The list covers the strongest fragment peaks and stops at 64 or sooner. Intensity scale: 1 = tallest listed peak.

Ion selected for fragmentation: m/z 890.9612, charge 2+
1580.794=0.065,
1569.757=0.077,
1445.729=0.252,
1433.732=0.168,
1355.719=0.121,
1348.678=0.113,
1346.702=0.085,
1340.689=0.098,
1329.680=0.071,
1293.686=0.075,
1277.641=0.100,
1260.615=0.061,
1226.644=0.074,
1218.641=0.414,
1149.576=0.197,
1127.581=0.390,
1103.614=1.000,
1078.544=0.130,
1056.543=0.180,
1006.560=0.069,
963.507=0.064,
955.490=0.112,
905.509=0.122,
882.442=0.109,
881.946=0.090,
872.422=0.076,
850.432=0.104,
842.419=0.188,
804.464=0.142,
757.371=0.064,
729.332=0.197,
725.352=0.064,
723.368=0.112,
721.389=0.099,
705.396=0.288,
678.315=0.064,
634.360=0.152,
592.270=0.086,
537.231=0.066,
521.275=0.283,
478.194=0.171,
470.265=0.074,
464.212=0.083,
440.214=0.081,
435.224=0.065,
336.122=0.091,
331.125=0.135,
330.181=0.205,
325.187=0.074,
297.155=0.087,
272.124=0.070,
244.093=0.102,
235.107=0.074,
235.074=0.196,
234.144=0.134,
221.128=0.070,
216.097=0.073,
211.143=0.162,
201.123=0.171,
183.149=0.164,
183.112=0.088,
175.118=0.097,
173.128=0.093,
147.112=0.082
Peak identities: 147.112 -> y1+ +K | 234.144 -> y2+ +S | 521.275 -> y4+ +C[+71.0371]I | 634.360 -> y5+ +L | 705.396 -> y6+ +A | 804.464 -> y7+ +V | 905.509 -> y8+ +T | 1006.560 -> y9+ +T | 1103.614 -> y10+ +P | 1218.641 -> y11+ +D | 1346.702 -> y12+ +Q | 1433.732 -> y13+ +S | 1580.794 -> y14+ +F | 201.123 -> b2+ +VT | 435.224 -> b4+ +FS | 678.315 -> b6+ +QD | 1329.680 -> y12-NH3+ | 183.112 -> b2-H2O+ | 330.181 -> b3-H2O+ | 173.128 -> a2+ | 882.442 -> parent-NH3++ | 216.097 -> internal-SQ | 235.107 -> internal-FS | 244.093 -> internal-QD | 331.125 -> internal-SQD | 464.212 -> internal-TFSQ | 470.265 -> internal-PTTVA | 478.194 -> internal-FSQD
Candidate peptides: {"VTFSQDPTTVALC[+71.0371]ISK": "75%"}
Measured neutral mass: 1779.908 Da

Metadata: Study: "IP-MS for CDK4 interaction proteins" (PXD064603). Sample species: Homo sapiens. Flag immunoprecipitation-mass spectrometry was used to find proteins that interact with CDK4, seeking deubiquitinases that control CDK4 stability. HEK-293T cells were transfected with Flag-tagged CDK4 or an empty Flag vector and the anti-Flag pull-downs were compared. Experimental condition: strain: HEK-293T; material: cells; genotype: Flag empty vector; treatment: anti-Flag immunoprecipitation; time: 48 h after transfection; extract: Flag M2-agarose pull-down, SDS-PAGE. Digestion was done with trypsin. The peptide ions were fragmented by HCD; the mass spectrometer was Orbitrap Fusion Lumos.